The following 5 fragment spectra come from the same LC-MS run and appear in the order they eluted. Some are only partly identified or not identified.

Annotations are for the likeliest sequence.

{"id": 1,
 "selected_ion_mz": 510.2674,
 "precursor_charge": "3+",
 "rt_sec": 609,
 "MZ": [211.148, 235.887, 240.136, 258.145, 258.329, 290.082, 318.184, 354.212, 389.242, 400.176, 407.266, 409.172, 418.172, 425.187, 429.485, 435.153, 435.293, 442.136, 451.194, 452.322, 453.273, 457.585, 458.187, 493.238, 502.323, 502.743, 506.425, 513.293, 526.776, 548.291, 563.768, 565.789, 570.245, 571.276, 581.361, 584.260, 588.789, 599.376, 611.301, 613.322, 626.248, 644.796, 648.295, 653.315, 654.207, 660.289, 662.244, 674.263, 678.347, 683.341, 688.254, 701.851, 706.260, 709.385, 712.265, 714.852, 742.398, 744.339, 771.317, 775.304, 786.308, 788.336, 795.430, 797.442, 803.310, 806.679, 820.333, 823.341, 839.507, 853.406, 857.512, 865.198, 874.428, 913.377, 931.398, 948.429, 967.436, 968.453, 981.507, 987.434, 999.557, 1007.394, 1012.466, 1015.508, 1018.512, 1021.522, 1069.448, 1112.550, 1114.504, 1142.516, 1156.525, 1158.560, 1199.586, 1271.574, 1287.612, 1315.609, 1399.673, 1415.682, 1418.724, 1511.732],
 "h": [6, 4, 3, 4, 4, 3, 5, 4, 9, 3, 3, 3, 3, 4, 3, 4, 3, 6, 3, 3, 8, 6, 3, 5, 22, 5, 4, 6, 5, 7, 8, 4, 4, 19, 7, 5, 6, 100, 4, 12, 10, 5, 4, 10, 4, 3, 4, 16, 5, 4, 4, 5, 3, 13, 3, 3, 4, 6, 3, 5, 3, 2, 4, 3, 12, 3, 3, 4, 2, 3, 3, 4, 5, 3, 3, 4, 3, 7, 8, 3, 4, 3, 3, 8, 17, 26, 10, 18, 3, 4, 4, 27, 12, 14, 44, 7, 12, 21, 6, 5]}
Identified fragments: none
Assignment: unidentified

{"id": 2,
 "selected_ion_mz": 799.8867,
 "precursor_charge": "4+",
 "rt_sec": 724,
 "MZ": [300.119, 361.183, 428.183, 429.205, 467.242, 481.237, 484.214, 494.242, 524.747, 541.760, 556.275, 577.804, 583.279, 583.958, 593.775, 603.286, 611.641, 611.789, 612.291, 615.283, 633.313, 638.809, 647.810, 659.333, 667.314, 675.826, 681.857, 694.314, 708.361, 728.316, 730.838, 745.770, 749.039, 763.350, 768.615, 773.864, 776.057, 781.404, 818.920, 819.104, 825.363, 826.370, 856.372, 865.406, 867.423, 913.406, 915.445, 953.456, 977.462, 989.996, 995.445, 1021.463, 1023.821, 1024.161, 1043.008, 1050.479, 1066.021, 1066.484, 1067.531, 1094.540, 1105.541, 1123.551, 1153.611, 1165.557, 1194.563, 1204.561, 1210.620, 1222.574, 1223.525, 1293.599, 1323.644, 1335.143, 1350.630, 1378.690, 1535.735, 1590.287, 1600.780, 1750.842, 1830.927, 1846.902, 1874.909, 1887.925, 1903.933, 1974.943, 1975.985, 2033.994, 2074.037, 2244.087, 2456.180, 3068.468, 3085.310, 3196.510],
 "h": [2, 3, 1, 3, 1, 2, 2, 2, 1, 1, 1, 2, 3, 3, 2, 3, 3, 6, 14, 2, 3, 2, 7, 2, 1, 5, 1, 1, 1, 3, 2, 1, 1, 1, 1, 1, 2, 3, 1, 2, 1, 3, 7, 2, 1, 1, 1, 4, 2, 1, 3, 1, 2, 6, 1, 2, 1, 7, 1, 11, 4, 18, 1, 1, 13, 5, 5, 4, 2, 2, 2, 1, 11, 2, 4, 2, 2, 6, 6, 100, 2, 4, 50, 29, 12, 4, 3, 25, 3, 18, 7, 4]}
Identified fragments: y3 (361.183), y11 (1153.611), y12 (1210.620), y14 (1378.690), y18^2 (818.920), y19^3 (583.958), y20 (1846.902), y21 (1903.933), y22 (1974.943), y23 (2074.037), y24^2 (1066.021), y25 (2244.087), y34 (3068.468), b5 (428.183), b6 (556.275), b10 (856.372), b12 (1066.484), b14 (1222.574), b14^2 (611.789), b15 (1293.599), b16 (1350.630), b16^2 (675.826), y17-H2O^2 (781.404), y20-NH3^2 (915.445), b12-H2O^2 (524.747), b14-H2O (1204.561), b14-NH3^2 (603.286), b16-NH3^2 (667.314), internal P[Oxidation]GE (300.119)
Assignment: GAP[Oxidation]GEKGEGGPP[Oxidation]GVAGPP[Oxidation]GGSGPAGP[Oxidation]P[Oxidation]GPQGVKGER
ID confidence: 0.15
Could also be: GAP[Oxidation]GEKGEGGPP[Oxidation]GVAGPP[Oxidation]GGSGPAGPP[Oxidation]GP[Oxidation]QGVKGER, probability 0.15
The fragments leave the site open.

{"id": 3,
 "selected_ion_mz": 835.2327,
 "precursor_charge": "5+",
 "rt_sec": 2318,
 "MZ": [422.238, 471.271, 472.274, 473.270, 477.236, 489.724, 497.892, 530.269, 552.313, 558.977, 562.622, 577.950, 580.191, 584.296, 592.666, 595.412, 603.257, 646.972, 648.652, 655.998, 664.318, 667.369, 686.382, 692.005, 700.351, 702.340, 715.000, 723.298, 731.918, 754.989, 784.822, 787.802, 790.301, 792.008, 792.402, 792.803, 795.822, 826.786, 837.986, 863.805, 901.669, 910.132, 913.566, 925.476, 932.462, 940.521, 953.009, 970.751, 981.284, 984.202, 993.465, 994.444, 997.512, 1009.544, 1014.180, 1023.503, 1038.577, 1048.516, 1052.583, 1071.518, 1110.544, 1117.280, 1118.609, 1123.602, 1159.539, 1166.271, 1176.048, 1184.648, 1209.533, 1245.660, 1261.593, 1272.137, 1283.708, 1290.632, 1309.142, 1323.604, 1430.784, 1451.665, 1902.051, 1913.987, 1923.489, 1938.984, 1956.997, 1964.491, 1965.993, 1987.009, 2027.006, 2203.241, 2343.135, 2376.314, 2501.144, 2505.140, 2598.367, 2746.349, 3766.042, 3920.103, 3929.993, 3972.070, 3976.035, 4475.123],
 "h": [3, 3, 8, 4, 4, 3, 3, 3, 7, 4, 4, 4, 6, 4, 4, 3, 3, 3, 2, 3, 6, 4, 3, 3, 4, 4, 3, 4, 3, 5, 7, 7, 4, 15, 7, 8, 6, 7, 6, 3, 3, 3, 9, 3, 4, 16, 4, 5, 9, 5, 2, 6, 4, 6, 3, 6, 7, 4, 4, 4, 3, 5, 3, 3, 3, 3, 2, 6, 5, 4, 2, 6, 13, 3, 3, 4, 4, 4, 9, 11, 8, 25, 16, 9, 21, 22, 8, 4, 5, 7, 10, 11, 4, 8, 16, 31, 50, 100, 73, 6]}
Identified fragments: none
Assignment: no reliable match

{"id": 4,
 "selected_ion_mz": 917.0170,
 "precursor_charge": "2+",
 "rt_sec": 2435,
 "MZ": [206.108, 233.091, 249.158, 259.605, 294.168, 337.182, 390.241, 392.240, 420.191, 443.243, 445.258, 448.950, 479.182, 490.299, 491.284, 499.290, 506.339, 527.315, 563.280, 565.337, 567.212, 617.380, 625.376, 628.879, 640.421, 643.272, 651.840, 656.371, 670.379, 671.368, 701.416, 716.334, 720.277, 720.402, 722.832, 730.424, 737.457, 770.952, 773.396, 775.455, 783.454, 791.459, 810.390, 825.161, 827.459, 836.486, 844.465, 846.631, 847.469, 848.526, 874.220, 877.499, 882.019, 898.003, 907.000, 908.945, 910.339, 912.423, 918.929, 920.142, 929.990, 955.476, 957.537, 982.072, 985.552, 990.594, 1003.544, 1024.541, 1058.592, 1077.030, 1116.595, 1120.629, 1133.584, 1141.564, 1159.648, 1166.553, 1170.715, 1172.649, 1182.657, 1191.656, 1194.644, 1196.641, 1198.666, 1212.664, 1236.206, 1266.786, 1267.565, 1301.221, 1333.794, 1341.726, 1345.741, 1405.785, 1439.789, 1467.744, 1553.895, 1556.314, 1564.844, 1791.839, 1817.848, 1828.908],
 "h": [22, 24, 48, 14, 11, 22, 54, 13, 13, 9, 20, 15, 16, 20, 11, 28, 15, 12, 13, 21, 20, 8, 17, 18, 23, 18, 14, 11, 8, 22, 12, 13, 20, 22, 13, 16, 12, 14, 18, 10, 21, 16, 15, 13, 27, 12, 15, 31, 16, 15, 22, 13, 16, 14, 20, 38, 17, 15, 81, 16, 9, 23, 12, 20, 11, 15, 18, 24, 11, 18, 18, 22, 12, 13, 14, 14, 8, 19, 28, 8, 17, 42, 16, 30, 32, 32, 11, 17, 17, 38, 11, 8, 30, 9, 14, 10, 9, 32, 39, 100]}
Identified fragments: y6 (730.424), y7 (844.465), y8 (957.537), y9 (1058.592), y12 (1405.785), b6 (775.455), b11 (1345.741)
Assignment: KLWAYLTINQ[Deamidated]LLAER
ID confidence: 0.35
Could also be: KLWAYLTIN[Deamidated]QLLAER, probability 0.15
The fragments leave the site open.

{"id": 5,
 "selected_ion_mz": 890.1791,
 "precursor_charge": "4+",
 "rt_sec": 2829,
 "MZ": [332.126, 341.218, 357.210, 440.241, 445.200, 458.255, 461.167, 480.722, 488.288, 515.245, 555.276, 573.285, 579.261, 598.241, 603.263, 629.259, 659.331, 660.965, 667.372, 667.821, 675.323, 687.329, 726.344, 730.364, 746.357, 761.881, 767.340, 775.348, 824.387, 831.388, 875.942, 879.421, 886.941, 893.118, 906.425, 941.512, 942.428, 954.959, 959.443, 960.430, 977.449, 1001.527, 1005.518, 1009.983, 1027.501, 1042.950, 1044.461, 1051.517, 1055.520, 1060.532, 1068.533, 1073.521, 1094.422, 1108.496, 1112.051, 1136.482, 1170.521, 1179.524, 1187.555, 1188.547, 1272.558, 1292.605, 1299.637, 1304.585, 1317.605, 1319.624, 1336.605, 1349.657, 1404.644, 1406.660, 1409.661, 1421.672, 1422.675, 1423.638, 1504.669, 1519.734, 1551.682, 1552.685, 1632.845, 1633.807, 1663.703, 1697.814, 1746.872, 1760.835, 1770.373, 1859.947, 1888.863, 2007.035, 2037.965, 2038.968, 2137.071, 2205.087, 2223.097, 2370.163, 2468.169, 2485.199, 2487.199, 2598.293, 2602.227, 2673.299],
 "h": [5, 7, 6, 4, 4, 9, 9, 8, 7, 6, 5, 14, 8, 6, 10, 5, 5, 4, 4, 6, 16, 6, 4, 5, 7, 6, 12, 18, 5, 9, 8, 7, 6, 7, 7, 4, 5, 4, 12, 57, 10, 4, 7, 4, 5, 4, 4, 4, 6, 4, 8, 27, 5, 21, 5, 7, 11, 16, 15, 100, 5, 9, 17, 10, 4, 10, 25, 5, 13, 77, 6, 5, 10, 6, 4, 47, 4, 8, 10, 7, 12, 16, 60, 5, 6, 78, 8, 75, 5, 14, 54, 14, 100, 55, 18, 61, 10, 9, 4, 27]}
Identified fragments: y7 (906.425), y8 (977.449), y9 (1108.496), y10 (1179.524), y11 (1292.605), y12 (1349.657), y12^2 (675.323), y13 (1406.660), y14 (1519.734), y15 (1632.845), y16 (1746.872), y17 (1859.947), y18 (2007.035), y19^2 (1068.533), y20 (2223.097), y20^2 (1112.051), y21 (2370.163), y22 (2485.199), y23 (2598.293), y23^2 (1299.637), b3 (357.210), b4 (458.255), b5 (573.285), b7 (775.348), b9 (960.430), b9^2 (480.722), b10 (1073.521), b11 (1188.547), b14 (1551.682), b18 (2038.968), y7-NH3^2 (445.200), y8-H2O (959.443), y20-H2O (2205.087), y22-NH3 (2468.169), b5-H2O (555.276), b9-H2O (942.428), b10-H2O (1055.520), b11-H2O (1170.521), b12-H2O (1317.605), b13-H2O (1404.644), b14-H2O^2 (767.340), b31-NH3^2 (1697.814), internal LNL (341.218), internal FLNL (488.288)
Assignment: KLDTN[Deamidated]SDGQLDFSEFLNLIGGLAMAC[Carbamidomethyl]HDSFLK
ID confidence: 0.95
Could also be: nothing close
Molecular formula: C156H241N39O52S2; Mass error: +0.5 ppm; Matched intensity: 71%; From protein: Protein S100-A11 (S100A11, P31949); Location: 66-97; Residues the ladder does not order: K1-D3, S6-D7, G8-Q9, C26-K32

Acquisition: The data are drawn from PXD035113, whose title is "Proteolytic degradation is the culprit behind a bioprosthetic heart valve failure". The biological source of the sample is Homo sapiens. Enzyme used for proteolysis: trypsin. Spectra were acquired on maXis.